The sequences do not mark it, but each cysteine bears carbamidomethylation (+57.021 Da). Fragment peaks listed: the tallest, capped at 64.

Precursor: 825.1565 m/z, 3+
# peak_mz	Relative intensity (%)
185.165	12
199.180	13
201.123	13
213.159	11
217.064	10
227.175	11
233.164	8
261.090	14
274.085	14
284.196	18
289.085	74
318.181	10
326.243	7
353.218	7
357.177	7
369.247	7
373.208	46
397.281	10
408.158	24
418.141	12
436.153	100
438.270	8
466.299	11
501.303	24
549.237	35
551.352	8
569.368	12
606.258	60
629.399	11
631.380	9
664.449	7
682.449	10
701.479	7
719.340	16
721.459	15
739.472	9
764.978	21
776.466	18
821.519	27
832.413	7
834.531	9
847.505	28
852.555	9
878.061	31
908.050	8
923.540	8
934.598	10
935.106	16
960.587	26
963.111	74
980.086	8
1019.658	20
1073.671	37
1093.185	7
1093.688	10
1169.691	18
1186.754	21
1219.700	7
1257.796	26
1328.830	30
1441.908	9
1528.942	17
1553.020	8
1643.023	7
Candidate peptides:
#1 (+42.01)-MEFLGLVLSLAAILIAFKKPEK (85%)
#2 (+42.01)-MEFLGVLLSLAAILIAFKKPEK (10%)
PTMs: acetylation on the N-terminus | Precursor error: +1.9 ppm | Matched intensity: 34% | Backbone bonds with an ion: 13 of 21 | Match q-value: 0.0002 | Protein match: Dihydroneopterin aldolase (RGC53_01180, A0AAW8XBE0) | Organism: Helicobacter pylori | Precursor neutral mass: 2472.448 Da | Residues whose order the peaks leave open: M1-V7, P20-K22
Peak labels for the first candidate: y3 (373.208); y4 (501.303); y5 (629.399); y6 (776.466); y7 (847.505); y8 (960.587); y9 (1073.671); y10 (1186.754); y11 (1257.796); y12 (1328.830); y13 (1441.908); y13²⁺ (721.459); y14 (1528.942); y14²⁺ (764.978); y15²⁺ (821.519); LGL internal (284.196); FLG internal (318.181); LVL internal (326.243); LAAI internal (369.247)

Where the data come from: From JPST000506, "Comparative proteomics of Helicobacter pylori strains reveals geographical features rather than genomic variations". Experimental condition: organism: Helicobacter pylori. The sample was digested using trypsin.